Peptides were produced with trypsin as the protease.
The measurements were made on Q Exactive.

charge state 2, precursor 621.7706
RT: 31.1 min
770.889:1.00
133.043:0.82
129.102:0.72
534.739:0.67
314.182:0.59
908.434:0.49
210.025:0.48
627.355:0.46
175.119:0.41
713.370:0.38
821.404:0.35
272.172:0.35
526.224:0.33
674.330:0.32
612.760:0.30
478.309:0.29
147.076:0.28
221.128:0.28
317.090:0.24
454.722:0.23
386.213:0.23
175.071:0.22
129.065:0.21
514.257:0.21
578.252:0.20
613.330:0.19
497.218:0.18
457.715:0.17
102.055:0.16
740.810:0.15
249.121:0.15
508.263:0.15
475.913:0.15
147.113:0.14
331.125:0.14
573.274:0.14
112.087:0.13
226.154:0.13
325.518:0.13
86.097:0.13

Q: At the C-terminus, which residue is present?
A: R (arginine).

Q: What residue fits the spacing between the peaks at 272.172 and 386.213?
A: The interval measures 114.041 and matches asparagine (N), residue mass 114.043.

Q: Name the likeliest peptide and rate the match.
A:
1) SSC(+57.02)SFC(+57.02)KNPR, very strong

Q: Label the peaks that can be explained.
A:
112.087 immonium R-17
133.043 immonium C(cam)
147.076 a2
175.071 b2
175.119 y1
272.172 y2
317.090 b3-18
386.213 y3
454.722 y7^2
526.224 y8-17^2
534.739 y8^2
578.252 y9^2
612.760 prec-18^2
674.330 y5
821.404 y6
908.434 y7

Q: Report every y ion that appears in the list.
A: y1, y2, y3, y5, y6, y7, y8 and y9.

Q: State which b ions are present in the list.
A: b2.

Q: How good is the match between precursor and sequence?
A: The error is -1.2 ppm relative to the theoretical m/z of 621.7713.

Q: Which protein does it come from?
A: RNA-binding protein 6 (RBM6, P78332, Homo sapiens), residues 554 to 563.